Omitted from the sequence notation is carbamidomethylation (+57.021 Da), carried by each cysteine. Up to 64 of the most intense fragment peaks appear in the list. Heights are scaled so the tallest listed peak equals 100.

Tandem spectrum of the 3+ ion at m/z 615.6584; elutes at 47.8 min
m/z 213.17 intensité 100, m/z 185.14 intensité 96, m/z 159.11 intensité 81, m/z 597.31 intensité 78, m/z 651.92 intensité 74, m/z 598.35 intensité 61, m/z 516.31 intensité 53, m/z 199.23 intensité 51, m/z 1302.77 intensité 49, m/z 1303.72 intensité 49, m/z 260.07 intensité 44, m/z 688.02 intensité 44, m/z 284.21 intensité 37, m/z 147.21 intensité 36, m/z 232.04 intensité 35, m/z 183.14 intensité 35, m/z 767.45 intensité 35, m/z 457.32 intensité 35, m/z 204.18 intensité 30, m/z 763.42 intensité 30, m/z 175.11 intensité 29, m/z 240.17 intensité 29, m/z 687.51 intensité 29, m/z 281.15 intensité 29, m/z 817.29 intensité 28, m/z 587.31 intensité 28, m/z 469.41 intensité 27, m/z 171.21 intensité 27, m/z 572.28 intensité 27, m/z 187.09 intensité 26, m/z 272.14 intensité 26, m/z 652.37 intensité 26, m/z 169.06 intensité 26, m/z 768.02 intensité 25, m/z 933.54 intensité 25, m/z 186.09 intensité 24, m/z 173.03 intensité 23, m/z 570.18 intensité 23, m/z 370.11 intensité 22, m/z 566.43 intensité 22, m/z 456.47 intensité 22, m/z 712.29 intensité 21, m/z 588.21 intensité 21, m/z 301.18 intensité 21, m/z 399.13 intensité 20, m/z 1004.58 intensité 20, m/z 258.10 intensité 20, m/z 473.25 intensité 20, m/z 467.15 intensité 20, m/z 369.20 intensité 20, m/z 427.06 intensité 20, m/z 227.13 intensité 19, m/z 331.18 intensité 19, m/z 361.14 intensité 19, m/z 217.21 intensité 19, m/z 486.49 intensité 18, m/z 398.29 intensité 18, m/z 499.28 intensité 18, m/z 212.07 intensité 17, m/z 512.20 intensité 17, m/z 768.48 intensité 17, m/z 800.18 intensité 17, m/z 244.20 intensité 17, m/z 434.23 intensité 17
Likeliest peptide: VLVCAPSNAAVDELMKK, secure
Modifications: only the fixed ones
Elemental formula: C79H137N21O25S2
Calculated monoisotopic mass: 1843.9536 Da
Precursor mass error: -0.1 ppm
Explained intensity: 32%
Bond coverage: 8 of 16
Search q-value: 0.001
From protein: Probable helicase senataxin (Setx, A2AKX3)
Residues: 1979-1995
Protein's organism: Mus musculus
Order not shown by the fragments: V1-L2, P6-N8, A10-V11, D12-K16
Interpreted peaks: 147.21 (y1) | 763.42 (y6) | 933.54 (y8) | 467.15 (y8^2) | 1004.58 (y9) | 1302.77 (y12) | 651.92 (y12^2) | 687.51 (y13^2) | 767.45 (y14^2) | 512.20 (y14^3) | 817.29 (y15^2) | 213.17 (b2) | 185.14 (a2) | 284.21 (a3) | 1303.72 (y12+i)

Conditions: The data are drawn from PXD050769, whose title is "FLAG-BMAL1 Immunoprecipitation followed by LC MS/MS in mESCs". This one is from Mus musculus. Conditions of this sample: strain: embryonic stem cells; material: nuclear extract; genotype: FLAG-BMAL1 expressing; treatment: anti-FLAG immunoprecipitation; extract: anti-FLAG pull-down, on-bead tryptic digest. Digestion enzyme: trypsin. Spectra were acquired by HCD fragmentation; the instrument was LTQ Orbitrap. Expect fragment mass errors of up to 0.5 m/z.